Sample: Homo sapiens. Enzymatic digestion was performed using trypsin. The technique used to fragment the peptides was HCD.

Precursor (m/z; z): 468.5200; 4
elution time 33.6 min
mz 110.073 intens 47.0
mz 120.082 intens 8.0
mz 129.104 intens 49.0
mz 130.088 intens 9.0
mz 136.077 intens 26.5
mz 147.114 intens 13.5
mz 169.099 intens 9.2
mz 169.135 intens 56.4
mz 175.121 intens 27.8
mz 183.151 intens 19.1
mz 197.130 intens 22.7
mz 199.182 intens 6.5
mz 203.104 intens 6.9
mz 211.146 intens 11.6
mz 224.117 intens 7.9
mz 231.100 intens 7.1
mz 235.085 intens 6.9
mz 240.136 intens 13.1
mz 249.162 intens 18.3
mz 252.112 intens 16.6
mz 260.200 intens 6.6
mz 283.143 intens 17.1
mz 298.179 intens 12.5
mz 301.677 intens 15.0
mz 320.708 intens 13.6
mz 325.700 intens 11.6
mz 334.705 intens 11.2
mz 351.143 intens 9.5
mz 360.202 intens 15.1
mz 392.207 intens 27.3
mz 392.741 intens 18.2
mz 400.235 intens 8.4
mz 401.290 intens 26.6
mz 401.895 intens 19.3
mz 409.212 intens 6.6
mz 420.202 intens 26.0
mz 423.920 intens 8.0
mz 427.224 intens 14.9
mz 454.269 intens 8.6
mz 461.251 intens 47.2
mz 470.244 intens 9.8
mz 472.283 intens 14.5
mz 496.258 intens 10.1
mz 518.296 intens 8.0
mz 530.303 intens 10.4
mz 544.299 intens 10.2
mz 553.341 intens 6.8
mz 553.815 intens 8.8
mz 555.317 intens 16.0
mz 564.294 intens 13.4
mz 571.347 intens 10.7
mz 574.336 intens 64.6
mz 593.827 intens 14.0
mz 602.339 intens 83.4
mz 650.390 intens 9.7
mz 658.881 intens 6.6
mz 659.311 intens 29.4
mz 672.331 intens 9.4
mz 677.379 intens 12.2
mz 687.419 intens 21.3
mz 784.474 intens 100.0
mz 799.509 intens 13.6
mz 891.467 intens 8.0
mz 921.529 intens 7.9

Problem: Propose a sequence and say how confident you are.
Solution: PVTEKLPANHPLLTGQR
Est. probability: 99%

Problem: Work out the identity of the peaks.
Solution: 175.12 y1, 360.20 y3, 461.25 y4, 574.34 y5, 687.42 y6, 784.47 y7, 392.74 y7++, 921.53 y8, 518.30 y9++, 553.82 y10++, 602.34 y11++, 401.90 y11+++, 658.88 y12++, 197.13 b2, 298.18 b3, 427.22 b4, 555.32 b5, 334.71 b6++, 544.30 b10++, 593.83 y11-NH3++, 409.21 b4-H2O, 650.39 b6-H2O, 325.70 b6-H2O++, 169.14 a2, 169.10 int PA, 183.15 int LP-CO, 203.10 int TE-CO, 211.15 int LP, 224.12 int NH-CO, 231.10 int TE, 252.11 int NH, 283.14 int PAN, 420.20 int PANH, 472.28 int TEKL, 110.07 imm(H)

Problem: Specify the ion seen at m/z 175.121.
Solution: m/z: 175.121 | Ion: y1 | Description: the last residue (R), charge 1+

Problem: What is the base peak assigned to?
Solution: That peak, m/z 784.474, is y7: the last 7 residues (PLLTGQR), charge 1+.

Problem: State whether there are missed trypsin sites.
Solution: 1 altogether: after K5.